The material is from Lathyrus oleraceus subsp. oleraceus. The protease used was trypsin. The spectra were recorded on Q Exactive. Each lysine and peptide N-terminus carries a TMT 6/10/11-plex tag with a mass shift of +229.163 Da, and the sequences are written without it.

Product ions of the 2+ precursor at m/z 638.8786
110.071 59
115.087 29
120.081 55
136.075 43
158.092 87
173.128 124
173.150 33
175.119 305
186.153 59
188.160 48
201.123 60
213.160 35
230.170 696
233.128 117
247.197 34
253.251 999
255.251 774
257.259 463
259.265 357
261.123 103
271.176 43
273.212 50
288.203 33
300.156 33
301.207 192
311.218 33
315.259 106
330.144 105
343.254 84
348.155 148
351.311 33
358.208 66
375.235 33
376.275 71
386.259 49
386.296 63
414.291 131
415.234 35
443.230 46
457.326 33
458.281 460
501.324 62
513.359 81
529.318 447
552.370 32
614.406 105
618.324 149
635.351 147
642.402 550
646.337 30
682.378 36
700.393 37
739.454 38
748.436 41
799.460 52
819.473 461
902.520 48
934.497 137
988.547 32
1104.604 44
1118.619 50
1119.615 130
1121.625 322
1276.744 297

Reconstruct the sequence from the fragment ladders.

With m/z 638.8786 and charge 2+, the precursor has a neutral mass of 1275.743 Da.

Take water plus a proton (19.018) as the start and read the y series from the C-terminus:
y1 175.119: +156.101 = R
y2 288.203: +113.084 = L/I
y3 375.235: +87.032 = S
y5 635.351: +260.116 = a gap that may be L/I + M(+15.99), or P + Y (this step gives no order)
y6 748.436: +113.085 = L/I
y7 819.473: +71.037 = A
y8 934.497: +115.024 = D
Last y ion to MH+: 342.25 = L/I with the terminal +229.16

In the b series, reading runs from the N-terminus and begins at a proton (1.007):
b1 343.254: +342.247 = L/I with the terminal +229.16
b2 458.281: +115.027 = D
b3 529.318: +71.037 = A
b4 642.402: +113.084 = L/I
b5 739.454: +97.052 = P
b6 902.520: +163.066 = Y
Subtracting water and the last b ion from MH+: 356.22 = a gap, not read here

Match = IDALPYSIR, mass (calc.) = 1275.739 Da. Note that the steps do not separate L from I.

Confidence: 0.99
Fragment matches: 136.075 (imm Y); 158.092 (y_1-NH3+); 175.119 (y_1+); 230.170 (intact tag); 271.176 (y_2-NH3+); 288.203 (y_2+); 300.156 (int. DAL); 315.259 (a_1+); 330.144 (int. PYS-H2O); 343.254 (b_1+); 348.155 (int. PYS); 358.208 (y_3-NH3+); 375.235 (y_3+); 458.281 (b_2+); 501.324 (a_3+); 529.318 (b_3+); 614.406 (a_4+); 618.324 (y_5-NH3+); 635.351 (y_5+); 642.402 (b_4+); 739.454 (b_5+); 748.436 (y_6+); 819.473 (y_7+); 902.520 (b_6+); 934.497 (y_8+); 1276.744 (precursor+)